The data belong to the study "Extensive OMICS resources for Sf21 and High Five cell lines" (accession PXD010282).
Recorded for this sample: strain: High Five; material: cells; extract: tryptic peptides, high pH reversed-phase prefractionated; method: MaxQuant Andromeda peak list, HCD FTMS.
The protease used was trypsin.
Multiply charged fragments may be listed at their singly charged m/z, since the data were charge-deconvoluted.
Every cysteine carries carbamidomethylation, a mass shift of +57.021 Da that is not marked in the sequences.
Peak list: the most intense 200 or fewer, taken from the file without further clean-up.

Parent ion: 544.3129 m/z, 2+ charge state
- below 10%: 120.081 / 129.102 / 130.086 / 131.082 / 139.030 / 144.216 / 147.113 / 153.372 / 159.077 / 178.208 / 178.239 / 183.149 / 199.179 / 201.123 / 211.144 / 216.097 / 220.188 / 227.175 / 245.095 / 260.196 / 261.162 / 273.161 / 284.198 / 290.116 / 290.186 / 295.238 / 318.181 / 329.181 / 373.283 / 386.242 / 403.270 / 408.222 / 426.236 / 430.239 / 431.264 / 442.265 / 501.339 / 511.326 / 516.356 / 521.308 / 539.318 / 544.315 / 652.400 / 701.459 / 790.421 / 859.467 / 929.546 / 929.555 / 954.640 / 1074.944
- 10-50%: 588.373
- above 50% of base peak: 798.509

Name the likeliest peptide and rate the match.
SAMPISQLLK (confident)

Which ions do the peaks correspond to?
798.509 = y7 | 588.373 = y5 | 159.077 = b2 | 701.459 = y6 | 539.318 = int. PISQL | 544.315 = precursor^2 | 929.546 = y8 | 183.149 = int. PI-CO | 131.082 = a2 | 426.236 = int. PISQ | 652.400 = int. PISQLL | 147.113 = y1 | 290.116 = b3 | 211.144 = int. PI | 329.181 = int. ISQ | 201.123 = int. IS | 501.339 = y4 | 260.196 = y2 | 199.179 = int. LL-CO | 129.102 = y1-H2O | 227.175 = int. LL | 442.265 = int. ISQL | 216.097 = int. SQ | 373.283 = y3 | 130.086 = y1-NH3